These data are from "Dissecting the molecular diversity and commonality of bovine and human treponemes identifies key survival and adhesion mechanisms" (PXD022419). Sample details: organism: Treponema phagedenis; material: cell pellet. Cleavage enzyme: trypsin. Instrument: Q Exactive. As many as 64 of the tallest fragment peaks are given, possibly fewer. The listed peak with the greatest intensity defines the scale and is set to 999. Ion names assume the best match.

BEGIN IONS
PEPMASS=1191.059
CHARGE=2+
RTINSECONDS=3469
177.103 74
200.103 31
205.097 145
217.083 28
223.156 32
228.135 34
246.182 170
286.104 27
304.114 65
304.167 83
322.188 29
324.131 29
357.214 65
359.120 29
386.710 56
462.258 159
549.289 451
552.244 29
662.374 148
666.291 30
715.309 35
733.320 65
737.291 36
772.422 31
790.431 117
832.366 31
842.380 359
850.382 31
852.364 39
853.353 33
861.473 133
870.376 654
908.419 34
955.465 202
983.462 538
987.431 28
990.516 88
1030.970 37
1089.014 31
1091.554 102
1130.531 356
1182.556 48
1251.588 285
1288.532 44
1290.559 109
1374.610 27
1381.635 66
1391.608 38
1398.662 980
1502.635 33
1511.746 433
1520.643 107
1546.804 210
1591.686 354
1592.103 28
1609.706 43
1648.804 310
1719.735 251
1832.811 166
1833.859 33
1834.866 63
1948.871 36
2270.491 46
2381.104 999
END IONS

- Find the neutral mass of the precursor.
  First m/z − 1.00728, then × 2: 2380.103 Da.

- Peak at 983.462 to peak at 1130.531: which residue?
  The observed gap, 147.069, agrees with the residue mass of phenylalanine (F), 147.068.

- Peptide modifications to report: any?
  Yes, it carries carbamidomethylation on C11.

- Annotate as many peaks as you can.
  y2 +VK = 246.182, y4 +SE = 462.258, y5 +S = 549.289, y6 +I = 662.374, y7 +Q = 790.431, y8 +A = 861.473, y9 +E = 990.516, y10 +T = 1091.554, y11 +C[+57.0215] = 1251.588, y12 +F = 1398.662, y13 +I = 1511.746, y14 +H = 1648.804, y16 +DA = 1834.866, y19++ +VQD = 1089.014, b2 +GF = 205.097, b3 +V = 304.167, b7 = 733.320, b8 +H = 870.376, b9 +I = 983.462, b10 +F = 1130.531, b11 +C[+57.0215] = 1290.559, b12 +T = 1391.608, b13 +E = 1520.643, b14 +A = 1591.686, b15 +Q = 1719.735, y3-H2O = 357.214, y7-H2O = 772.422, y12-NH3 = 1381.635, y18-NH3++ = 1030.970, b7-H2O = 715.309, b8-H2O = 852.364, b8-NH3 = 853.353, b13-H2O = 1502.635, a2 = 177.103, a8 = 842.380, a9 = 955.465, parent-NH3++ = 1182.556, parent = 2381.104, AQ internal = 200.103, SE internal = 217.083, VQ internal = 228.135, SSE-H2O internal = 286.104, SSE internal = 304.114, AHI internal = 322.188, DAH internal = 324.131, QDD internal = 359.120

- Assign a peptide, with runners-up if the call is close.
  GFVQDDAHIFC[+57.0215]TEAQISSEVK (0.99)

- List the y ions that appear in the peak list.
  y2, y4, y5, y6, y7, y8, y9, y10, y11, y12, y13, y14, y16 and y19.

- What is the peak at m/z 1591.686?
  m/z 1591.686 is assigned as b14, that is, the first 14 residues (GFVQDDAHIFCTEA), charge 1+.